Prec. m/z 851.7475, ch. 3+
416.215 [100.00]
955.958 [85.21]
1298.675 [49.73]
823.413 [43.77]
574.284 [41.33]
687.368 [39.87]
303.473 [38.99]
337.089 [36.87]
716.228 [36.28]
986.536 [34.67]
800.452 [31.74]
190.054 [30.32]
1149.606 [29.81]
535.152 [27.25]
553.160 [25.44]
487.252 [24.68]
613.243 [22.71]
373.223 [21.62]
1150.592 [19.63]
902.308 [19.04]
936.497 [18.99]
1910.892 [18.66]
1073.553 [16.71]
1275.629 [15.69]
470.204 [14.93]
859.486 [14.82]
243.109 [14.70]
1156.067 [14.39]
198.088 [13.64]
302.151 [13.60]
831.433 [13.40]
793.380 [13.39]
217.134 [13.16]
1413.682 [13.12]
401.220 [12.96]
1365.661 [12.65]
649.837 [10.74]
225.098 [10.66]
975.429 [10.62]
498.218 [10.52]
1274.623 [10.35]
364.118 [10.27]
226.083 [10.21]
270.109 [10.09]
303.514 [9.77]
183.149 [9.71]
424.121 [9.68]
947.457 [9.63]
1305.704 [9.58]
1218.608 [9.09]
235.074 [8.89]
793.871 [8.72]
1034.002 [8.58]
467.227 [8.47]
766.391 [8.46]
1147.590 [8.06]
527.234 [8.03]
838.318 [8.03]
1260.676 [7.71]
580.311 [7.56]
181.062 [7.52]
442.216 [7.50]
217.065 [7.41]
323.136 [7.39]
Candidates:
1. QNPFGVPLDGDDPQHIGWIYER, probability 0.99
PTMs: none | Mass error: +4.8 ppm | Explained intensity: 33% | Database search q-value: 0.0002 | Protein: Nedd8-activating enzyme E1 catalytic subunit (Uba3, Q9V6U8)
Assigned peaks: b2-H2O at 225.098, b2-NH3 at 226.083, b2 at 243.109, int. PFG at 302.151, b3-NH3 at 323.136, int. PFGV at 401.220, y3 at 467.227, b4-NH3 at 470.204, int. PLDGD at 498.218, y4 at 580.311, y10++ at 649.837, y5 at 766.391, y13++ at 793.380, y6 at 823.413, y7 at 936.497, y16++ at 955.958, y18++ at 1034.002, y8 at 1073.553, y20++ at 1156.067, y10 at 1298.675, y11 at 1413.682, y16 at 1910.892

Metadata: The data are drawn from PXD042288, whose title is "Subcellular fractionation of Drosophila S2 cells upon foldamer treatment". The sample was taken from Drosophila melanogaster. Experimental condition: material: cultured cells; medium: Schneider's Drosophila medium; time: 48 h. Digestion enzyme: trypsin. Fragment spectra were generated by HCD and measured on Q Exactive HF.